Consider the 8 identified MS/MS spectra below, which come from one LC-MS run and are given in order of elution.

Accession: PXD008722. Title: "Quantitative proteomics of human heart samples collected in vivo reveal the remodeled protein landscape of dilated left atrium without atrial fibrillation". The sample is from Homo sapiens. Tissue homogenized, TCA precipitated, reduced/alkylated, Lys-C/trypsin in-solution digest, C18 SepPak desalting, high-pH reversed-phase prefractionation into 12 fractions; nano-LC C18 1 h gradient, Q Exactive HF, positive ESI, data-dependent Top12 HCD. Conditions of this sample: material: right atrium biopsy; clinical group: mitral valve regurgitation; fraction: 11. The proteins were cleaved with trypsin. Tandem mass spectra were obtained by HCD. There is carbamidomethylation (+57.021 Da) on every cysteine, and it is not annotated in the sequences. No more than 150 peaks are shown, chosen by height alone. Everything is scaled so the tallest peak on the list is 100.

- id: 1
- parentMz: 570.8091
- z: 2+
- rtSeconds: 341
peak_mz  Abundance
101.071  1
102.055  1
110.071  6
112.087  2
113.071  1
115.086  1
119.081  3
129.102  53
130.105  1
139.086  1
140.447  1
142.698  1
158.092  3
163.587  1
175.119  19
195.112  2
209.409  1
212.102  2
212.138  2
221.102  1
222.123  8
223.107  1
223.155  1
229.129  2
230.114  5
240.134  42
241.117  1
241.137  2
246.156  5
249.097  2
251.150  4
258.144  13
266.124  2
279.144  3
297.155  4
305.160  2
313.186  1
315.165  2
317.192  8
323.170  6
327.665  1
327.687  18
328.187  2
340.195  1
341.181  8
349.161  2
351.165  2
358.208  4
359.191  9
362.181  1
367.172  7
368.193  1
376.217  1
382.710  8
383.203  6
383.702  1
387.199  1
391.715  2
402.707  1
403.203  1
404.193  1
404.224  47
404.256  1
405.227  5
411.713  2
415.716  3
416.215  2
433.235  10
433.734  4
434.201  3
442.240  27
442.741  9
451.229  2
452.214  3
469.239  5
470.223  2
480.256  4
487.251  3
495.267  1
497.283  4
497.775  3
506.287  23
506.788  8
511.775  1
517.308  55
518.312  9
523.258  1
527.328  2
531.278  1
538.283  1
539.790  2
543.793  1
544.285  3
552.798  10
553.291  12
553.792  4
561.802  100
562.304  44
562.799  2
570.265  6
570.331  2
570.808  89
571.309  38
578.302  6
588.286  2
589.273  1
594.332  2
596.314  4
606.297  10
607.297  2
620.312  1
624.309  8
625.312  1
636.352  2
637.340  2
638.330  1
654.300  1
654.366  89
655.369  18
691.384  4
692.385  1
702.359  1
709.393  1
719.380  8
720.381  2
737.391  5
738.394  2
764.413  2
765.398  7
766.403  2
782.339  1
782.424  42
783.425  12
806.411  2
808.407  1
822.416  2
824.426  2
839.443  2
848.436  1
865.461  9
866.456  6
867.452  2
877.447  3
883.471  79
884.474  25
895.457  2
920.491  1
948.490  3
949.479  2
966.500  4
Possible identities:
* EKTQHLSAAR [firm, 99%]
Mods: none | Chemical formula: C47H81N17O16 | Backbone bonds with an ion: 9 of 9 | Residues the ladder does not order: none
Peak labels: 101.07: Imm-Q; 102.06: a1; 110.07: Imm-H; 112.09: Imm-R-NH3; 158.09: y1-NH3; 175.12: y1; 212.10: internal-TQ-H2O; 223.16: internal-HL-CO; 229.13: y2-NH3; 230.11: internal-TQ; 240.13: b2-H2O; 241.12: b2-NH3; 241.14: b2-H2O 13C; 246.16: y2; 251.15: internal-HL; 258.14: b2; 266.12: internal-QH; 317.19: y3; 327.69: y6++; 328.19: y6++ 13C; 340.20: internal-KTQ-H2O; 341.18: b3-H2O; 349.16: internal-TQH-H2O; 358.21: internal-KTQ; 359.19: b3; 367.17: internal-TQH; 382.71: y7-H2O++; 383.20: y7-NH3++; 383.70: y7-NH3++ 13C; 387.20: y4-NH3; 391.72: y7++; 404.22: y4; 405.23: y4 13C; 433.24: y8-H2O++; 433.73: y8-H2O++ 13C; 442.24: y8++; 442.74: y8++ 13C; 469.24: b4-H2O; 470.22: b4-NH3; 480.26: internal-TQHL; 487.25: b4; 495.27: internal-KTQH; 497.28: y9-H2O++; 497.78: y9-NH3++; 506.29: y9++; 506.79: y9++ 13C; 517.31: y5; 518.31: y5 13C; 561.80: parent-H2O++; 562.30: parent-H2O++ 13C; 570.81: parent++; 571.31: parent++ 13C; 596.31: a5; 606.30: b5-H2O; 607.30: b5-H2O 13C; 624.31: b5; 625.31: b5 13C; 636.35: y6-H2O; 637.34: y6-NH3; 654.37: y6; 655.37: y6 13C; 709.39: a6; 719.38: b6-H2O; 720.38: b6-H2O 13C; 737.39: b6; 738.39: b6 13C; 764.41: y7-H2O; 765.40: y7-NH3; 766.40: y7-NH3 13C; 782.42: y7; 783.43: y7 13C; 806.41: b7-H2O; 824.43: b7; 865.46: y8-H2O; 877.45: b8-H2O; 883.47: y8; 884.47: y8 13C; 895.46: b8; 948.49: b9-H2O; 949.48: b9-NH3; 966.50: b9

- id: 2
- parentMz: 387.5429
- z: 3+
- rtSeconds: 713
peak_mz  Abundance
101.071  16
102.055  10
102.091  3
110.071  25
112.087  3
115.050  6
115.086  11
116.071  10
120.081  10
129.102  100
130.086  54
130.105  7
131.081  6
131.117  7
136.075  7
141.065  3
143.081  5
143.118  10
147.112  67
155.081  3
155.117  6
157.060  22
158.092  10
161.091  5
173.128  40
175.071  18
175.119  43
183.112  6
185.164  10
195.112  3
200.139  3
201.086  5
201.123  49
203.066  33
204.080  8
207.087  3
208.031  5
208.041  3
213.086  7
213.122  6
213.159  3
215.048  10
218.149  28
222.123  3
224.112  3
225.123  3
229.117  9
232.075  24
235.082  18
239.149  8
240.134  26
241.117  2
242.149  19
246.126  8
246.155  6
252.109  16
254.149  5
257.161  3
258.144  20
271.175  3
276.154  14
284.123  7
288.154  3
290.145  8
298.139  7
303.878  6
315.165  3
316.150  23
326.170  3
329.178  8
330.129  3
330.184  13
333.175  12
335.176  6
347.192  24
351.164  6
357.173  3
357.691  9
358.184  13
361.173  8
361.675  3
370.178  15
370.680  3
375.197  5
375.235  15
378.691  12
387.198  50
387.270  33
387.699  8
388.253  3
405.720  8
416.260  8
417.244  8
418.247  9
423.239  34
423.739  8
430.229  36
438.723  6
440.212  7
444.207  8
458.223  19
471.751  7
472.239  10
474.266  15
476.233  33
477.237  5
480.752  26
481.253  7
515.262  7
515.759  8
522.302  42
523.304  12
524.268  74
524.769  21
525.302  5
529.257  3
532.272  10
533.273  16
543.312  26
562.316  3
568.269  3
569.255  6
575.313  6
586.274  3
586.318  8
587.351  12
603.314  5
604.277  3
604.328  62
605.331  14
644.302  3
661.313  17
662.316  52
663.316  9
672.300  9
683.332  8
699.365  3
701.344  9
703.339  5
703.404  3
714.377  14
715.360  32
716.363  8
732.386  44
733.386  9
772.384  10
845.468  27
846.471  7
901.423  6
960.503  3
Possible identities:
* LSDLQKEAEK [firm, 99%]
Mods: none | Chemical formula: C49H85N13O19 | Backbone bonds with an ion: 9 of 9 | Residues the ladder does not order: none
Peak labels: 101.07: Imm-Q; 102.06: Imm-E; 129.10: y1-H2O; 130.09: y1-NH3; 130.11: y1-H2O 13C; 147.11: y1; 173.13: a2; 175.07: internal-SD-CO; 183.11: b2-H2O; 201.09: internal-EA; 201.12: b2; 203.07: internal-SD; 229.12: internal-DL; 242.15: internal-LQ; 257.16: internal-QK; 258.14: y2-H2O; 276.15: y2; 288.15: a3; 298.14: b3-H2O; 316.15: b3; 329.18: y3-H2O; 330.13: internal-EAE; 347.19: y3; 357.17: internal-DLQ; 357.69: y6-H2O++; 358.18: y6-NH3++; 423.24: y7++; 423.74: y7++ 13C; 444.21: internal-SDLQ; 458.22: y4-H2O; 471.75: y8-H2O++; 472.24: y8-NH3++; 476.23: y4; 477.24: y4 13C; 480.75: y8++; 481.25: y8++ 13C; 515.26: y9-H2O++; 515.76: y9-NH3++; 524.27: y9++; 524.77: y9++ 13C; 586.32: y5-H2O; 604.33: y5; 605.33: y5 13C; 714.38: y6-H2O; 715.36: y6-NH3; 716.36: y6-NH3 13C; 732.39: y6; 733.39: y6 13C; 845.47: y7; 846.47: y7 13C; 960.50: y8

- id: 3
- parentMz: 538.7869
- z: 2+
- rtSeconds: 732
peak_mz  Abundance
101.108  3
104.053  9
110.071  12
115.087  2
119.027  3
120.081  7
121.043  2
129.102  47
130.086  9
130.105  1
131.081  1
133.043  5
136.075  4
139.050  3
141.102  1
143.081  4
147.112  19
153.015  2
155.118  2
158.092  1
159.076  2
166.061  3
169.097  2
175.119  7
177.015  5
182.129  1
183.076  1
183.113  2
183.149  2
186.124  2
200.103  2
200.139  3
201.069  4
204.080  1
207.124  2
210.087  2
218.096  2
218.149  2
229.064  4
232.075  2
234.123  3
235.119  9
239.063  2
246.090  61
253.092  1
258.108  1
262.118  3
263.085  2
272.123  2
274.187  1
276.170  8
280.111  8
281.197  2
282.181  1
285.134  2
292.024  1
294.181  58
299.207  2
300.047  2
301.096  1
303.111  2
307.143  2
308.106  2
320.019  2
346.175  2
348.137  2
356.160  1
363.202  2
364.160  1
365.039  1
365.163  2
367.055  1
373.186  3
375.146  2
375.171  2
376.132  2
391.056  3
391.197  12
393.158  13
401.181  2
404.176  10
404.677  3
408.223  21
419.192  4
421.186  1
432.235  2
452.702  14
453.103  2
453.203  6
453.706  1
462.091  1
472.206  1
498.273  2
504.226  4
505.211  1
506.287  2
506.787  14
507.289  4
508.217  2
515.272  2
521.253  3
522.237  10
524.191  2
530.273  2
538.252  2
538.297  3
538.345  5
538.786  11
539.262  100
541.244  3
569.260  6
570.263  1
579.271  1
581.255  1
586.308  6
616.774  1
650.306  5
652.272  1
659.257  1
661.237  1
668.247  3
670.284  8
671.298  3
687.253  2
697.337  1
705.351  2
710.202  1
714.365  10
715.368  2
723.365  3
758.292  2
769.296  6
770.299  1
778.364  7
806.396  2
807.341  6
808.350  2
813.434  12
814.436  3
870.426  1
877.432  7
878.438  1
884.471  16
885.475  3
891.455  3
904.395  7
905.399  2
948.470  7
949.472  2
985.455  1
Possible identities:
* KAVQAM(ox)WAR [good, 90%]
Mods: oxidation on M6 | Chemical formula: C47H77N15O12S | Backbone bonds with an ion: 7 of 8 | Residues the ladder does not order: W7-A8
Peak labels: 101.11: a1; 104.05: Imm-M; 158.09: y1-NH3; 175.12: y1; 182.13: b2-H2O; 183.11: b2-NH3; 200.14: b2; 281.20: b3-H2O; 282.18: b3-NH3; 299.21: b3; 432.24: y3; 506.79: parent-CH4SO++; 507.29: parent-CH4SO++ 13C; 515.27: y4-CH4SO; 530.27: parent-NH3++; 538.79: parent++; 579.27: y4; 586.31: y5-CH4SO; 650.31: y5; 714.37: y6-CH4SO; 715.37: y6-CH4SO 13C; 778.36: y6; 813.43: y7-CH4SO; 814.44: y7-CH4SO 13C; 877.43: y7; 878.44: y7 13C; 884.47: y8-CH4SO; 885.48: y8-CH4SO 13C; 948.47: y8; 949.47: y8 13C

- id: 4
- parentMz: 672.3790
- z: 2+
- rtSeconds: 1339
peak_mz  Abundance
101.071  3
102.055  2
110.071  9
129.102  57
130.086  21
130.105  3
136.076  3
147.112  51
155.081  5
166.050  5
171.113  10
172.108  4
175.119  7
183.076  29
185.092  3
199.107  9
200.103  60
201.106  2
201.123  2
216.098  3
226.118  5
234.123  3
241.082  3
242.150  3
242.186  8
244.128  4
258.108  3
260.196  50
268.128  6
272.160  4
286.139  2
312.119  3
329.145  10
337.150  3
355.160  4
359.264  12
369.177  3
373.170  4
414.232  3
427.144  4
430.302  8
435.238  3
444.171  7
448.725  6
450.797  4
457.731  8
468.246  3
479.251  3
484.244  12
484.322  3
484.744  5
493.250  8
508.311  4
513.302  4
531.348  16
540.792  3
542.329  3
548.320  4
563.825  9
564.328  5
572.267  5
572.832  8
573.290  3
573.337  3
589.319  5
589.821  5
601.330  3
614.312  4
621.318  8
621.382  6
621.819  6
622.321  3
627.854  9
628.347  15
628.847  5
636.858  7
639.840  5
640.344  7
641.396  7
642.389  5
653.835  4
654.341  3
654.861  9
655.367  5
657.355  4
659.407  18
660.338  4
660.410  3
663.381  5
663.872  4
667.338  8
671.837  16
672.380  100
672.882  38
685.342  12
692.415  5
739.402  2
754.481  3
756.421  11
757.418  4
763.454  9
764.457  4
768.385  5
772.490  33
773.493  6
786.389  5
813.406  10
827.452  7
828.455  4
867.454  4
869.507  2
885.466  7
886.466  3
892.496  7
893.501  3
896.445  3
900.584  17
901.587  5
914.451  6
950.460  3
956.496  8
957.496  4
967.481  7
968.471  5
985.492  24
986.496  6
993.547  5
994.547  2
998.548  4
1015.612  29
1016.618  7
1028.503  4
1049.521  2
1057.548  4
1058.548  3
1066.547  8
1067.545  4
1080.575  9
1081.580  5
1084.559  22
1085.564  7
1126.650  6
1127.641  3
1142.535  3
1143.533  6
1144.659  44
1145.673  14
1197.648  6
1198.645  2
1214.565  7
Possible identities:
* AQEDKLQTAVLK [firm, 99%]
Mods: none | Chemical formula: C58H102N16O20 | Backbone bonds with an ion: 11 of 11 | Residues the ladder does not order: none
Peak labels: 101.07: Imm-Q; 102.06: Imm-E; 129.10: y1-H2O; 130.09: y1-NH3; 130.11: y1-H2O 13C; 147.11: y1; 171.11: internal-AV; 172.11: a2; 183.08: b2-NH3; 200.10: b2; 201.11: b2 13C; 242.15: internal-LQ; 242.19: y2-H2O; 244.13: internal-DK; 258.11: internal-QE; 260.20: y2; 272.16: internal-TAV; 312.12: b3-NH3; 329.15: b3; 355.16: internal-EDK-H2O; 359.26: y3; 373.17: internal-EDK; 414.23: internal-LQTA; 427.14: b4-NH3; 430.30: y4; 444.17: b4; 448.73: b8-H2O++; 450.80: y8++; 457.73: b8++; 484.24: b9-H2O++; 484.74: b9-H2O++ 13C; 493.25: b9++; 508.31: y9++; 531.35: y5; 563.83: y10-H2O++; 564.33: y10-H2O++ 13C; 572.27: b5; 572.83: y10++; 573.34: y10++ 13C; 627.85: y11-H2O++; 628.35: y11-NH3++; 628.85: y11-NH3++ 13C; 636.86: y11++; 641.40: y6-H2O; 659.41: y6; 660.41: y6 13C; 667.34: b6-H2O; 672.38: parent++; 672.88: parent++ 13C; 754.48: y7-H2O; 772.49: y7; 773.49: y7 13C; 813.41: b7; 886.47: a8; 896.45: b8-H2O; 900.58: y8; 901.59: y8 13C; 914.45: b8; 957.50: a9; 967.48: b9-H2O; 968.47: b9-NH3; 985.49: b9; 986.50: b9 13C; 1015.61: y9; 1016.62: y9 13C; 1066.55: b10-H2O; 1067.55: b10-H2O 13C; 1084.56: b10; 1085.56: b10 13C; 1126.65: y10-H2O; 1144.66: y10; 1197.65: b11; 1198.65: b11 13C

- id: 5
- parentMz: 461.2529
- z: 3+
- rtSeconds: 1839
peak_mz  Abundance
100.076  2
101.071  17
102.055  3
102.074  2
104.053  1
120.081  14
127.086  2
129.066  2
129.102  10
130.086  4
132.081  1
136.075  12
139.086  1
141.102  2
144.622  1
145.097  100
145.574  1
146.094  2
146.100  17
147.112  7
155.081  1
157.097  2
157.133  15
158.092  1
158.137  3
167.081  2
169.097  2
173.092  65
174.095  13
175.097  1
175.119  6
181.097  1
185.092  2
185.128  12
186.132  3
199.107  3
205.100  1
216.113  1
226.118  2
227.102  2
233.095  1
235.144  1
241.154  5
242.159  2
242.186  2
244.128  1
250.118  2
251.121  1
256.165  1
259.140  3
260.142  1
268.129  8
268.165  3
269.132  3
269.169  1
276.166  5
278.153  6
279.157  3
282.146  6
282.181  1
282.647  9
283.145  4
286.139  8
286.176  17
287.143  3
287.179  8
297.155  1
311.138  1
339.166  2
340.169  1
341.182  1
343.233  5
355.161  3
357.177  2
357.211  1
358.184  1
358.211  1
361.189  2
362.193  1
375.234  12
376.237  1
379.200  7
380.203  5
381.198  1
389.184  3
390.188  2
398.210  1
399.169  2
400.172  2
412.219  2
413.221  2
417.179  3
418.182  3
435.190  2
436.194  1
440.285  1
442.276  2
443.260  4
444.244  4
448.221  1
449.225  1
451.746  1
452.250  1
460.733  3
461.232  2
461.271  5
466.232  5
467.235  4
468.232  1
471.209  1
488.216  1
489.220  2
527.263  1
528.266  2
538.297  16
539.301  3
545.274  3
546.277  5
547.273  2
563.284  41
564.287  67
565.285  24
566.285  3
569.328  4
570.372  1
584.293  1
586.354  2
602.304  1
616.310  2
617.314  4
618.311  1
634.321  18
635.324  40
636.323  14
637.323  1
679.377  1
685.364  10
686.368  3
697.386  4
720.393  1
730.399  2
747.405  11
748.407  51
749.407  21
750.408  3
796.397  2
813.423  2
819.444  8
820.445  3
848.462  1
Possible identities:
* KLTPEQFYVTR [good, 90%]
Mods: none | Chemical formula: C64H100N16O18 | Backbone bonds with an ion: 9 of 10 | Residues the ladder does not order: K1-L2
Peak labels: 101.07: Imm-Q; 102.06: Imm-E; 102.07: Imm-Q 13C; 120.08: Imm-F; 136.08: Imm-Y; 158.09: y1-NH3; 175.12: y1; 242.19: b2; 259.14: y2-NH3; 260.14: y2-NH3 13C; 276.17: y2; 343.23: b3; 375.23: y3; 376.24: y3 13C; 398.21: y6-H2O++; 440.29: b4; 538.30: y4; 539.30: y4 13C; 569.33: b5; 679.38: b6-H2O; 685.36: y5; 686.37: y5 13C; 697.39: b6; 796.40: y6-NH3; 813.42: y6

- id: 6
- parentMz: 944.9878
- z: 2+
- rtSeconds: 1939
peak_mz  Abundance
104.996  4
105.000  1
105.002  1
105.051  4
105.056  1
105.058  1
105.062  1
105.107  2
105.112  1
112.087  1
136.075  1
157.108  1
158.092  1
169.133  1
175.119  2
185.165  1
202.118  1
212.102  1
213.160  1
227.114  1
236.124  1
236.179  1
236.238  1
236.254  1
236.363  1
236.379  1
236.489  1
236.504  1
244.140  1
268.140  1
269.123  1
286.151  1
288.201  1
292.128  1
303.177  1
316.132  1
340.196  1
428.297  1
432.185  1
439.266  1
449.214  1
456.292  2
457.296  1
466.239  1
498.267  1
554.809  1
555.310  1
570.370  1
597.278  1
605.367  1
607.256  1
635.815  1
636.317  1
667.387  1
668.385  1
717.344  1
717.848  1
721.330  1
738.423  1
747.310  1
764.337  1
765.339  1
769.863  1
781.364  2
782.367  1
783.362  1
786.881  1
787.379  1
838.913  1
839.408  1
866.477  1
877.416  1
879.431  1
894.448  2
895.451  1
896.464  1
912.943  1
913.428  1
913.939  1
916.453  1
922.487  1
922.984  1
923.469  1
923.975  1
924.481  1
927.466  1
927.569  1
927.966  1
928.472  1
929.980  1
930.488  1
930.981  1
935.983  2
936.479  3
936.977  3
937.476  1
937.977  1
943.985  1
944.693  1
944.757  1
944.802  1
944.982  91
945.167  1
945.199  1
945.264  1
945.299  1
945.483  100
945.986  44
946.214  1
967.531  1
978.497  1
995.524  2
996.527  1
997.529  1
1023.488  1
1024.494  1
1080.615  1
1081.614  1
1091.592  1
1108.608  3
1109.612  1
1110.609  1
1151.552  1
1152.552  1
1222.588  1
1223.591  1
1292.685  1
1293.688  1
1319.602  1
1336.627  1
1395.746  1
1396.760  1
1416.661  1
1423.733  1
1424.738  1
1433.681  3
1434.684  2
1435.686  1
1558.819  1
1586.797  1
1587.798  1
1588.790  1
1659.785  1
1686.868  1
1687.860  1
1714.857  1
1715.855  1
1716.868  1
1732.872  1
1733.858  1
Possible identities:
* VLSRPNAQELPSMYQR [firm, 99%]
Mods: none | Chemical formula: C81H133N25O25S | Backbone bonds with an ion: 12 of 15 | Residues the ladder does not order: V1-L2, S3-R4, P11-S12
Peak labels: 112.09: Imm-R-NH3; 136.08: Imm-Y; 157.11: y1-H2O; 158.09: y1-NH3; 175.12: y1; 185.17: a2; 212.10: internal-PN; 213.16: b2; 244.14: internal-SR; 286.15: y2-NH3; 292.13: internal-YQ; 303.18: y2; 316.13: internal-PSM; 428.30: a4; 439.27: b4-NH3; 449.21: y3-NH3; 456.29: b4; 457.30: b4 13C; 466.24: y3; 498.27: b9++; 554.81: b10++; 555.31: b10++ 13C; 597.28: y4; 607.26: internal-PSMYQ; 667.39: b6; 668.39: b6 13C; 717.34: y12++; 717.85: y12++ 13C; 738.42: b7; 764.34: y6-NH3; 765.34: y6-NH3 13C; 781.36: y6; 782.37: y6 13C; 786.88: y13-NH3++; 787.38: y13-NH3++ 13C; 838.91: y14++; 839.41: y14++ 13C; 866.48: b8; 877.42: y7-NH3; 894.45: y7; 895.45: y7 13C; 935.98: parent-H2O++; 936.48: parent-NH3++; 936.98: parent-NH3++ 13C; 937.48: parent-NH3++ 13C2; 937.98: parent-NH3++ 13C3; 944.98: parent++; 967.53: a9; 978.50: b9-NH3; 995.52: b9; 996.53: b9 13C; 997.53: b9 13C2; 1023.49: y8; 1024.49: y8 13C; 1080.62: a10; 1081.61: a10 13C; 1108.61: b10; 1109.61: b10 13C; 1110.61: b10 13C2; 1151.55: y9; 1152.55: y9 13C; 1222.59: y10; 1223.59: y10 13C; 1292.69: b12; 1293.69: b12 13C; 1319.60: y11-NH3; 1336.63: y11; 1395.75: a13; 1396.76: a13 13C; 1416.66: y12-NH3; 1423.73: b13; 1424.74: b13 13C; 1433.68: y12; 1434.68: y12 13C; 1435.69: y12 13C2; 1586.80: b14; 1587.80: b14 13C; 1588.79: b14 13C2; 1659.79: y14-NH3; 1686.87: a15; 1687.86: a15 13C; 1714.86: b15; 1715.86: b15 13C; 1716.87: b15 13C2

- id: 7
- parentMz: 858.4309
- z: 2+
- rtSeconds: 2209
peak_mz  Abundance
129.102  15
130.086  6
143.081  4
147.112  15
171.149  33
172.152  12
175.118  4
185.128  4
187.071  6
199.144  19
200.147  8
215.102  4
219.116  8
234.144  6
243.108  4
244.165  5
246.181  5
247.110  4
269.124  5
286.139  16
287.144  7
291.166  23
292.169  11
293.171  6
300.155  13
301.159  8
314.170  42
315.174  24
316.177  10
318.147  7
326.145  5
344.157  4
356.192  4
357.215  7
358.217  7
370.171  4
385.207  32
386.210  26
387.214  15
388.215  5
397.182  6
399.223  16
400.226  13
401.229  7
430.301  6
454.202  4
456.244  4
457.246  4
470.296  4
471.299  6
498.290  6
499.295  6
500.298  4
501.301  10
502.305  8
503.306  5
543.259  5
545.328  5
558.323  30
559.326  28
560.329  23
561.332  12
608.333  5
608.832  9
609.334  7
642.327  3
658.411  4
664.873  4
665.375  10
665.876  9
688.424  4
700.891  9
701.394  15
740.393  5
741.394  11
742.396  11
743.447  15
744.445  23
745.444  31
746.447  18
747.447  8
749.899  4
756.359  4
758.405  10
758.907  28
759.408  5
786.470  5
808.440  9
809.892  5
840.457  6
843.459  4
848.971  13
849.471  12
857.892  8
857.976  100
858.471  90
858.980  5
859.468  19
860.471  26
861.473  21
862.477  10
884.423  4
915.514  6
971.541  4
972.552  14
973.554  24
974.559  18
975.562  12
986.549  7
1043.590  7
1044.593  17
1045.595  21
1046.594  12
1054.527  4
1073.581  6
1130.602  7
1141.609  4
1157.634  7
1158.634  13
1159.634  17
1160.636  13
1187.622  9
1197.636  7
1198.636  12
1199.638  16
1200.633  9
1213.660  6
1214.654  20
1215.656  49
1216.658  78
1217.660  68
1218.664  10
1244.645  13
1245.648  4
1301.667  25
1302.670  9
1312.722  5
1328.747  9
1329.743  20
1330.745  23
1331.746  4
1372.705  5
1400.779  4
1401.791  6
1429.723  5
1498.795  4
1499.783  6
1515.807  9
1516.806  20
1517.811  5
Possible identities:
* AAGSGAGGGGSAEQLDALVK [good, 90%]
Mods: none | Chemical formula: C70H118N22O28 | Backbone bonds with an ion: 16 of 19 | Residues the ladder does not order: G3-S4, A17-L18
Peak labels: 129.10: y1-H2O; 130.09: y1-NH3; 143.08: b2; 147.11: y1; 246.18: y2; 269.12: b4-H2O; 326.15: b5-H2O; 344.16: b5; 397.18: b6-H2O; 430.30: y4; 454.20: b7-H2O; 545.33: y5; 642.33: y14-H2O++; 658.41: y6; 786.47: y7; 915.51: y8; 986.55: y9; 1073.58: y10; 1130.60: y11; 1187.62: y12; 1244.65: y13; 1245.65: y13 13C; 1301.67: y14; 1302.67: y14 13C; 1372.71: y15; 1429.72: y16

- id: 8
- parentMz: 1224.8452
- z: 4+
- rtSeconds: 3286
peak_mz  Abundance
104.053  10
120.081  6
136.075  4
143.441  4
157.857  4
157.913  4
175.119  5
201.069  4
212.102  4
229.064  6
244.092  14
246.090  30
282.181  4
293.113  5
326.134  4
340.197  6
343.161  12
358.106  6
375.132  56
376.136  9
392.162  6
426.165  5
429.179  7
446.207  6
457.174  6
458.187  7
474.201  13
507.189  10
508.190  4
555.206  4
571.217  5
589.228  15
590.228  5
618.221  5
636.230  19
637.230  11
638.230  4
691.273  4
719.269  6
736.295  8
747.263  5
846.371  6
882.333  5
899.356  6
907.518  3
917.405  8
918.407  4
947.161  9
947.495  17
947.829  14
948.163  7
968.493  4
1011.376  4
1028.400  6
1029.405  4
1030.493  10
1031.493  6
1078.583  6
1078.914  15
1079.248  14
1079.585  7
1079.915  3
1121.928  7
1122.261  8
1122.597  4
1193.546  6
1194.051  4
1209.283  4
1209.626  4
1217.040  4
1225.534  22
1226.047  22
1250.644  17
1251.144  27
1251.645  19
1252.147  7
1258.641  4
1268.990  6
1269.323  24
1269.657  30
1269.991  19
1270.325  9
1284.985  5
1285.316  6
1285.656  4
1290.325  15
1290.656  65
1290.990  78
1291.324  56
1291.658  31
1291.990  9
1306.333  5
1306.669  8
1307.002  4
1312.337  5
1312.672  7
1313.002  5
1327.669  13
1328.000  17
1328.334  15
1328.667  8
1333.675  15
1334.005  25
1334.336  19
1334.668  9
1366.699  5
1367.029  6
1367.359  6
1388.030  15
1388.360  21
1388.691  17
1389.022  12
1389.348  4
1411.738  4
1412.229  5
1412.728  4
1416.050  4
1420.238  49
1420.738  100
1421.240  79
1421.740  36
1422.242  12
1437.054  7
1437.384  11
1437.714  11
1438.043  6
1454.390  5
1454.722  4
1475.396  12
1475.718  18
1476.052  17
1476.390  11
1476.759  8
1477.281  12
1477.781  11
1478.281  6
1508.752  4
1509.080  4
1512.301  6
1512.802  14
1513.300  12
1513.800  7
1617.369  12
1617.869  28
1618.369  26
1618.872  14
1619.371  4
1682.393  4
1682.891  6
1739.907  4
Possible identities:
* MNEVDFYEPFM(ox)DEPIAIPNKPYTEEELVEFVKEHQRPTLR [good, 90%]
Mods: oxidation on M11 | Chemical formula: C221H331N53O69S2 | Backbone bonds with an ion: 13 of 39 | Residues the ladder does not order: M1-N2, P9-E13, P14-I15, A16-I17, P18-K20, P21-E33, H34-L39
Peak labels: 104.05: Imm-M; 120.08: Imm-F; 136.08: Imm-Y; 175.12: y1; 229.06: b2-NH3; 246.09: b2; 282.18: internal-PIA; 340.20: internal-PNK; 343.16: internal-NEV; 358.11: b3-NH3; 375.13: b3; 376.14: b3 13C; 392.16: internal-PFM(ox); 426.17: internal-DFY; 446.21: a4; 457.17: b4-NH3; 458.19: internal-NEVD; 474.20: b4; 507.19: internal-PFM(ox)D; 508.19: internal-PFM(ox)D 13C; 555.21: internal-DFYE; 571.22: b5-H2O; 589.23: b5; 590.23: b5 13C; 636.23: internal-PFM(ox)DE; 637.23: internal-PFM(ox)DE 13C; 638.23: internal-PFM(ox)DE 13C2; 719.27: b6-NH3; 736.30: b6; 882.33: b7-NH3; 899.36: b7; 907.52: y7; 947.16: y23+++; 947.50: y23+++ 13C; 947.83: y23+++ 13C2; 948.16: y23+++ 13C3; 1011.38: b8-NH3; 1028.40: b8; 1029.41: b8 13C; 1078.58: y27+++; 1078.91: y27+++ 13C; 1079.25: y27+++ 13C2; 1079.59: y27+++ 13C3; 1250.64: y20++; 1251.14: y20++ 13C; 1251.65: y20++ 13C2; 1252.15: y20++ 13C3; 1290.33: y32+++; 1290.66: y32+++ 13C; 1290.99: y32+++ 13C2; 1291.32: y32+++ 13C3; 1420.24: y23++; 1420.74: y23++ 13C; 1421.24: y23++ 13C2; 1421.74: y23++ 13C3; 1512.30: y25++; 1512.80: y25++ 13C; 1513.30: y25++ 13C2; 1513.80: y25++ 13C3; 1617.37: y27++; 1617.87: y27++ 13C; 1618.37: y27++ 13C2; 1618.87: y27++ 13C3